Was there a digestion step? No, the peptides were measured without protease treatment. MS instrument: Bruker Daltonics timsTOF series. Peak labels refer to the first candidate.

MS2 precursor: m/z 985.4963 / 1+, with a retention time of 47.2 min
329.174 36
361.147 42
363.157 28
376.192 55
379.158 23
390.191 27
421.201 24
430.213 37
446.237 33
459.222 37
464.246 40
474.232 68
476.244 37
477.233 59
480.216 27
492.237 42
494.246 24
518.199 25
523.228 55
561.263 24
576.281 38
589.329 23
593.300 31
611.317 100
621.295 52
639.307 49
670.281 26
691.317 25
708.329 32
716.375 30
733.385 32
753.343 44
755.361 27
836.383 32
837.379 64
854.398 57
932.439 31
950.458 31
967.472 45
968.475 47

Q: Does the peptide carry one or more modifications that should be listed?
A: Modifications to report: none.

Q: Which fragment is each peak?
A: 494.25 = y4, 379.16 = b4, 492.24 = b5, 639.31 = b6, 753.34 = b7, 854.40 = b8, 329.17 = y3-H2O, 476.24 = y4-H2O, 477.23 = y4-NH3, 589.33 = y5-H2O, 733.39 = y7-H2O, 361.15 = b4-H2O, 474.23 = b5-H2O, 621.30 = b6-H2O, 836.38 = b8-H2O, 837.38 = b8-NH3, 464.25 = a5, 611.32 = a6, 967.47 = precursor-H2O, 968.48 = precursor-NH3, 363.16 = int(FNT), 421.20 = int(YGSL)

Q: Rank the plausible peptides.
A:
1. AYGSLFNTI (confidence 99%)

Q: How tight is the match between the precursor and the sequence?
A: theoretical_mz=985.4989; error=-2.7 ppm.